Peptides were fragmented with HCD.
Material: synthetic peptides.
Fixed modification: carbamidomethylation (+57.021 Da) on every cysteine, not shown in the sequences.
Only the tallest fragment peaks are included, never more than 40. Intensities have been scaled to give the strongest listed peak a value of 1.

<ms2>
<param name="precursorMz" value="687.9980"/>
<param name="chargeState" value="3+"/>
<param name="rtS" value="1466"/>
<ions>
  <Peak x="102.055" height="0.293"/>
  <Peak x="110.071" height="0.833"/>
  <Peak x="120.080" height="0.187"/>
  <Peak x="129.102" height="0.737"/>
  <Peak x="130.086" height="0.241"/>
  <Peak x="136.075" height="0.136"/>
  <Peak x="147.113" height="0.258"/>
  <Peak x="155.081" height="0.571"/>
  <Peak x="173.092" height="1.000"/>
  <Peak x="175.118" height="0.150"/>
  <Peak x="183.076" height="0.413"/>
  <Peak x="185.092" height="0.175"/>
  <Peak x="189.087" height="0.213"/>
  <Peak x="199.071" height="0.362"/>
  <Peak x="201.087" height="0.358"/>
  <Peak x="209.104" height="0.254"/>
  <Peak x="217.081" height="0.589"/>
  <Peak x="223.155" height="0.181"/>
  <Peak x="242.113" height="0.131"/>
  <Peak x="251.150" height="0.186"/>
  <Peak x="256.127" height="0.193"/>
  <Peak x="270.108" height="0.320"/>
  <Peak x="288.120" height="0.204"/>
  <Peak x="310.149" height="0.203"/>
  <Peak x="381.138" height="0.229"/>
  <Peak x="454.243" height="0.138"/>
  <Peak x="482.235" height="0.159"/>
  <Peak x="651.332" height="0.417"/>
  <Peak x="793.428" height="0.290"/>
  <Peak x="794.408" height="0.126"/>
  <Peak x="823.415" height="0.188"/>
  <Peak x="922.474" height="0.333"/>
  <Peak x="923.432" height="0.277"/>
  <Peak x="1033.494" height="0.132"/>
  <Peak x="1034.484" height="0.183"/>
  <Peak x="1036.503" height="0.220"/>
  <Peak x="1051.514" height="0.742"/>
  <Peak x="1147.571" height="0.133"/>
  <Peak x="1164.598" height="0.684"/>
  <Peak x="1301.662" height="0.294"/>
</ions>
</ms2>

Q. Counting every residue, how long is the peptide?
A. Peptide length = 18 residues.

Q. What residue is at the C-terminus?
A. Lysine, written K.

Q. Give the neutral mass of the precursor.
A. 2060.972 Da; that is (m/z − 1.00728) times 3.

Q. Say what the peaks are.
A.
y1	147.113
y6	793.428
y7	922.474
y8	1051.514
y9	1164.598
y10	1301.662
y10++	651.332
y14++	823.415
b2	201.087
b3	288.120
y1-H2O	129.102
y1-NH3	130.086
y8-H2O	1033.494
y8-NH3	1034.484
y9-NH3	1147.571
b2-H2O	183.076
b3-H2O	270.108
a1	102.055
a2	173.092
internal SE-CO	189.087
internal SE-H2O	199.071
internal AH	209.104
internal SE	217.081
internal HL-CO	223.155
internal HL	251.150
internal TAH	310.149
immonium H	110.071
immonium F	120.080

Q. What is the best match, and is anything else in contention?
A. EASEATTAHLEEFQRSQK (0.99)

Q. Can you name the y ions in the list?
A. y1, y6, y7, y8, y9, y10 and y14.

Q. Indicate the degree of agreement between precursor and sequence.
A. Against the calculated m/z of 687.9994, the error is -2.0 ppm.

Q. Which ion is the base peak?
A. The ion observed at m/z 173.092 is a2. It represents the first 2 residues (EA), charge 1+, minus CO.